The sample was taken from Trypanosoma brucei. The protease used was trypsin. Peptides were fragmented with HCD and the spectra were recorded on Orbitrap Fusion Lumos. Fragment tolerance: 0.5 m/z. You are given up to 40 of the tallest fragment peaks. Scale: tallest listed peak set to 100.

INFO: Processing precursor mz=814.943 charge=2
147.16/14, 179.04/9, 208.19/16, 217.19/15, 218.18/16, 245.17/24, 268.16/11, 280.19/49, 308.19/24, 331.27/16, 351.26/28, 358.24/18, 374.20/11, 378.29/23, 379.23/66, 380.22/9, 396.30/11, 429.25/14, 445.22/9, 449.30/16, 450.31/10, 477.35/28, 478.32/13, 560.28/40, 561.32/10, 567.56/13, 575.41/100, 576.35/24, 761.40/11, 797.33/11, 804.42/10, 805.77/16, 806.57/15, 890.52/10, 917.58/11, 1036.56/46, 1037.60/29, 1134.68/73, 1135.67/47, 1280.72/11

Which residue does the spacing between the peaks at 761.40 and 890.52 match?
The separation is 129.12, consistent with glutamate (E) at residue mass 129.04.

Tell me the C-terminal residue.
K (lysine).

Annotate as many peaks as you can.
y1 +K = 147.16, y2 +A = 218.18, y3 +L = 331.27, y5 +PF = 575.41, y7 +AD = 761.40, y8 +E = 890.52, y9 +F = 1037.60, y10 +P = 1134.68, b4 = 396.30, b2-H2O = 208.19, b3-NH3 = 308.19, b4-H2O = 378.29, b4-NH3 = 379.23, b5-H2O = 477.35, b10-H2O = 1036.56, b12-H2O = 1280.72, y4 or b5-NH3 = 478.32, b4-NH3 isotope = 380.22, y5 isotope = 576.35, y10 isotope = 1135.67

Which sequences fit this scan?
QPVAVPFEADPFLAK
Assignment confidence: 99%

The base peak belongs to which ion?
m/z: 575.41 | Ion: y5 | Description: the last 5 residues (PFLAK), charge 1+